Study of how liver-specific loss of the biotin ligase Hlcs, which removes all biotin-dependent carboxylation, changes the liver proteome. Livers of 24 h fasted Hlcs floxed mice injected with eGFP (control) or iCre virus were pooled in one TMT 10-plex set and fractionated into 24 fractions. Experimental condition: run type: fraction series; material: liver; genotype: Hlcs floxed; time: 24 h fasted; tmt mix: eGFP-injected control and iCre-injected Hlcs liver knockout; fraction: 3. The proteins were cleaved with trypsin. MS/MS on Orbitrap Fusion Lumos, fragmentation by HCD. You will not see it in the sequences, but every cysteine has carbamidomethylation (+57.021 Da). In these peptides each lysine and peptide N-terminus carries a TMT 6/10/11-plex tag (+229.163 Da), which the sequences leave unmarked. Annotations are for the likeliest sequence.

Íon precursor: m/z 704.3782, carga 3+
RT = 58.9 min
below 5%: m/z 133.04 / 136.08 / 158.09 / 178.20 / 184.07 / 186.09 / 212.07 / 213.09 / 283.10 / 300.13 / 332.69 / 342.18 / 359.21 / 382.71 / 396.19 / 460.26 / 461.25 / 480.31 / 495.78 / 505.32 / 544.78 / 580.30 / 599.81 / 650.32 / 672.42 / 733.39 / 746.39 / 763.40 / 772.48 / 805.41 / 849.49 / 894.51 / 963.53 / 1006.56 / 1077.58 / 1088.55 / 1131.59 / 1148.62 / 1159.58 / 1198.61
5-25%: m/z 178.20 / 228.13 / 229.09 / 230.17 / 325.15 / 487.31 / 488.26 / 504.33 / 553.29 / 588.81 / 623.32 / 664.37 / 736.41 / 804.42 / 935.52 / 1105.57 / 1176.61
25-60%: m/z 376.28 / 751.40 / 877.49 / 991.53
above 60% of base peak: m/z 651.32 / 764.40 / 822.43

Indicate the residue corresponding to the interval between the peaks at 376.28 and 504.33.
The residue mass of glutamine (Q) is 128.06, which matches the gap of 128.05.

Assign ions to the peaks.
{"376.28": "y1+ +K", "504.33": "y2+ +Q", "664.37": "y3+ +C", "332.69": "y3++", "751.40": "y4+ +S", "822.43": "y5+ +A", "935.52": "y6+ +I", "1006.56": "y7+ +A", "359.21": "b1+ +E", "488.26": "b2+ +E", "651.32": "b3+ +Y", "764.40": "b4+ +I", "877.49": "b5+ +L", "991.53": "b6+ +N", "1105.57": "b7+ +N", "1176.61": "b8+ +A", "487.31": "y2-NH3+", "733.39": "y4-H2O+", "804.42": "y5-H2O+", "805.41": "y5-NH3+", "746.39": "b4-H2O+", "1088.55": "b7-NH3+", "1159.58": "b8-NH3+", "460.26": "a2+", "623.32": "a3+", "736.41": "a4+", "849.49": "a5+", "963.53": "a6+", "1077.58": "a7+", "1148.62": "a8+", "158.09": "int(NA-CO)", "186.09": "int(NA)", "228.13": "int(LN)", "229.09": "int(NN)", "300.13": "int(NNA)", "342.18": "int(LNN)", "133.04": "imm C(cam)", "136.08": "imm Y", "230.17": "whole tag"}

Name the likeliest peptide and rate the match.
EEYILNNAIASCQK
Match confidence: 99%